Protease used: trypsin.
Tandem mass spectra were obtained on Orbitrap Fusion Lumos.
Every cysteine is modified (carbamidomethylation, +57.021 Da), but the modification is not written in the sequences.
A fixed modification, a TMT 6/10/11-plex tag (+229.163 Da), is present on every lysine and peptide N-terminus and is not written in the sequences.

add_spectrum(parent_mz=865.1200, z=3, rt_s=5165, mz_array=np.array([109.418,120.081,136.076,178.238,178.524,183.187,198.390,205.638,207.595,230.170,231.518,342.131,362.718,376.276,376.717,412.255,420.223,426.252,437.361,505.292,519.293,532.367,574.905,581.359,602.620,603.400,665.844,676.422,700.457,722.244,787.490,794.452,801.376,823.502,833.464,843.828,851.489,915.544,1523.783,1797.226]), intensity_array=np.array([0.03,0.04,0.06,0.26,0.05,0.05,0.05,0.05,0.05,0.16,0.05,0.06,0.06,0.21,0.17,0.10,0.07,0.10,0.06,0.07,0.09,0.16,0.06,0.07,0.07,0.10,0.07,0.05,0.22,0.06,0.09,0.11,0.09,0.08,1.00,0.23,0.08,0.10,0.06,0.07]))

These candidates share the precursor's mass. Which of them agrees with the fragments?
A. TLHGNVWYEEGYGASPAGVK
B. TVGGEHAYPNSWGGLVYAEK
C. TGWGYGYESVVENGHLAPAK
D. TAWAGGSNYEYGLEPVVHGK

A
b and y ion matches: 11 for A, 1 for B, 1 for C and 1 for D.

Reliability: 0.99
Assigned peaks:
ion	m/z
immonium Y	136.076
cleaved tag	230.170
y(1)	376.276
b(5)²⁺	376.717
b(6)²⁺	426.252
b(7)²⁺	519.293
y(3)	532.367
b(3)	581.359
y(4)	603.400
y(5)	700.457
y(6)	787.490
a(6)	823.502
b(6)	851.489
y(8)	915.544